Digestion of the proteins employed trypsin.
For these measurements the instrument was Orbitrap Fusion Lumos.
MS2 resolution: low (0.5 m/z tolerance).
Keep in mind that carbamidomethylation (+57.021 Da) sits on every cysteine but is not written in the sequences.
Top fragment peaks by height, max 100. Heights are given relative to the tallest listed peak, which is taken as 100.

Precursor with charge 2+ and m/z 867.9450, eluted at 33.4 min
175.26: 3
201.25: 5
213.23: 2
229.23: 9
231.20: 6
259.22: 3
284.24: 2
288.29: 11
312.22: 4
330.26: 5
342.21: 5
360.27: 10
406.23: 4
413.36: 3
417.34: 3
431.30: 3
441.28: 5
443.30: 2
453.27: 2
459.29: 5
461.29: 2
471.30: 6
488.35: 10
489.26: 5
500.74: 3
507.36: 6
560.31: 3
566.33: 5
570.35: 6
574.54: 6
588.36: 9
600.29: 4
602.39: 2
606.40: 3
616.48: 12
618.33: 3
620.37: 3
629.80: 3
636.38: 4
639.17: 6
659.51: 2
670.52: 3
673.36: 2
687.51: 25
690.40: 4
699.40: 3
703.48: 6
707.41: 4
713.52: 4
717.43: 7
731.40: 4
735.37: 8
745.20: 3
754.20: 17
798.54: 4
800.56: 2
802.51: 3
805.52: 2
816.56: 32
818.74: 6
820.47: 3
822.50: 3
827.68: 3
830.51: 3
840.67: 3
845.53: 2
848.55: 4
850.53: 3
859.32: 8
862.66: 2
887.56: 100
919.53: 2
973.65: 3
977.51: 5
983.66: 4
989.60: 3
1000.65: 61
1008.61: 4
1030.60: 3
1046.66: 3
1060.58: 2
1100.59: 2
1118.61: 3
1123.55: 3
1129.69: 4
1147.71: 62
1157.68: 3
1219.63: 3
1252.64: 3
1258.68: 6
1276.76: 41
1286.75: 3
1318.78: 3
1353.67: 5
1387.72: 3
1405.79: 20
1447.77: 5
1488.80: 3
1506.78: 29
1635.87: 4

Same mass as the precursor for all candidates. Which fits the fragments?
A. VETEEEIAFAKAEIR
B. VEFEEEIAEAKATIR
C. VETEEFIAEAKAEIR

Selected: C, VETEEFIAEAKAEIR. Series b and y, matched ions: 26 for A, 13 for B and 30 for C.

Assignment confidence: firm
Assigned peaks:
175.26 → y1
201.25 → a2
229.23 → b2
288.29 → y2
312.22 → b3-18
330.26 → b3
417.34 → y3
431.30 → a4
441.28 → b4-18
459.29 → b4
471.30 → y4-17
488.35 → y4
560.31 → a5
570.35 → b5-18
588.36 → b5
616.48 → y5
670.52 → y6-17
687.51 → y6
703.48 → y12^2
707.41 → a6
717.43 → b6-18
735.37 → b6
754.20 → y13^2
798.54 → y7-18
816.56 → y7
820.47 → a7
830.51 → b7-18
848.55 → b7
859.32 → p-18^2
887.56 → y8
919.53 → b8
983.66 → y9-17
1000.65 → y9
1030.60 → b9-18
1129.69 → y10-18
1147.71 → y10
1258.68 → y11-18
1276.76 → y11
1318.78 → b12
1387.72 → y12-18
1405.79 → y12
1447.77 → b13
1488.80 → y13-18
1506.78 → y13
1635.87 → y14